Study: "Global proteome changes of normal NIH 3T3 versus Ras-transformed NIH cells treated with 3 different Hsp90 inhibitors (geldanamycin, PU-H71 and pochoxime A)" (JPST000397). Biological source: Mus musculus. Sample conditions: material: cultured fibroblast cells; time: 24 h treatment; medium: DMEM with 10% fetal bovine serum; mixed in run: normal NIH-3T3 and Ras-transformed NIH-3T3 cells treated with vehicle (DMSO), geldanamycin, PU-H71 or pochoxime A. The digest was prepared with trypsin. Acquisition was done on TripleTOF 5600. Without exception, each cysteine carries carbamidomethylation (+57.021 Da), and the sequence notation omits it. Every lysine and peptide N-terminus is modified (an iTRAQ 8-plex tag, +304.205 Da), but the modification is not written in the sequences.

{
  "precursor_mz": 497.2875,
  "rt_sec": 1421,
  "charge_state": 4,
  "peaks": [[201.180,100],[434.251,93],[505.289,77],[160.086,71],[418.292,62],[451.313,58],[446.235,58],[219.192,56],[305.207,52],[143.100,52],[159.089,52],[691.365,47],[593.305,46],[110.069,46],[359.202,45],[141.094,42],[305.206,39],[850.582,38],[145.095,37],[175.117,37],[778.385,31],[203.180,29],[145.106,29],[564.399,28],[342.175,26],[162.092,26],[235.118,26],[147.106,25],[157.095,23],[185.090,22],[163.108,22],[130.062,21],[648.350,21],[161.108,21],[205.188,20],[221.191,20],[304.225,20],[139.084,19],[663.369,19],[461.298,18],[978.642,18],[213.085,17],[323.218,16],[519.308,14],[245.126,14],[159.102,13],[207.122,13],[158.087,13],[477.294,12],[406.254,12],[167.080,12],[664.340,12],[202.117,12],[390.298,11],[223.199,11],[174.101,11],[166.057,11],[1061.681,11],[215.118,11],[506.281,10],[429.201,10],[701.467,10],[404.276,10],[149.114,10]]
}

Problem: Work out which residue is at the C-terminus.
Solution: That is arginine (R).

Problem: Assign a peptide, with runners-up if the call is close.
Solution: LKQTENAFSPSR
Reliability: 99%
Could also be: n/a

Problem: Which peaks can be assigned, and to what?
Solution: 175.117: y1, 245.126: y2-NH3, 342.175: y3-NH3, 359.202: y3, 390.298: a1, 418.292: b1, 429.201: y4-NH3, 446.235: y4, 593.305: y5, 664.340: y6, 778.385: y7, 850.582: b2, 978.642: b3, 1061.681: b4-H2O

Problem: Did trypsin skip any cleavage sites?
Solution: 1 left uncut: after K2.